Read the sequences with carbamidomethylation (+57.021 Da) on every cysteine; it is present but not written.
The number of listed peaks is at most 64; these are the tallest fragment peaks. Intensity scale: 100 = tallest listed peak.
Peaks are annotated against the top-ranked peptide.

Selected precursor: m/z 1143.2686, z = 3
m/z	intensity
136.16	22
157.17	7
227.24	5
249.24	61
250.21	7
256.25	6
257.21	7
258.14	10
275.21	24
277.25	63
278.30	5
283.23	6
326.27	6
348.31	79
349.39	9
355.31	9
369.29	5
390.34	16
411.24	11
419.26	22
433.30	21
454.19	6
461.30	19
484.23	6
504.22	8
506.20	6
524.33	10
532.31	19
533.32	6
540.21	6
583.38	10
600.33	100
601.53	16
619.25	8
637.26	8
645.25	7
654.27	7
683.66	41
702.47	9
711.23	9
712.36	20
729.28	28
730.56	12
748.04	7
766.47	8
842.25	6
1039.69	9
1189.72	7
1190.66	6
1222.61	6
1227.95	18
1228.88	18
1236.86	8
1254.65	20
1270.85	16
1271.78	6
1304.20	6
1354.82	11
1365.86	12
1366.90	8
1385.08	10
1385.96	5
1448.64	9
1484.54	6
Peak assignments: 600.33 [y(5)] | 348.31 [b(3)] | 277.25 [b(2)] | 249.24 [a(2)] | 683.66 [y(12)++] | 729.28 [y(6)] | 275.21 [y(2)] | 136.16 [imm Y] | 433.30 [a(4)] | 712.36 [y(6)-NH3] | 461.30 [b(4)] | 532.31 [b(5)] | 1227.95 [b(23)-H2O++] | 390.34 [y(3)] | 601.53 [y(5) 13C] | 1365.86 [y(12)] | 411.24 [b(8)++] | 583.38 [y(5)-NH3] | 258.14 [y(2)-NH3] | 1448.64 [y(26)++] | 702.47 [b(7)-H2O] | 619.25 [b(6)] | 1366.90 [y(12) 13C] | 1236.86 [b(23)++] | 748.04 [y(13)++] | 257.21 [y(2)-H2O] | 1189.72 [y(21)++] | 533.32 [b(5) 13C]
Proposed sequence: YIAIASTTVETAEPEKEVEPALELLEPIDQK as its M+1 isotope
ID confidence: 55%
Other candidates: none in contention

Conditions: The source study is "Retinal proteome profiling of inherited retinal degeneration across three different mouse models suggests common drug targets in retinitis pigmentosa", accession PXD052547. Biological source: Mus musculus. Recorded for this sample: material: retina; genotype: RhoP23H/WT heterozygous; health: retinitis pigmentosa model (autosomal dominant). Cleaved with trypsin. Precursors were fragmented using HCD; instrument: Orbitrap Fusion Lumos. MS2 resolution: low (0.5 m/z tolerance).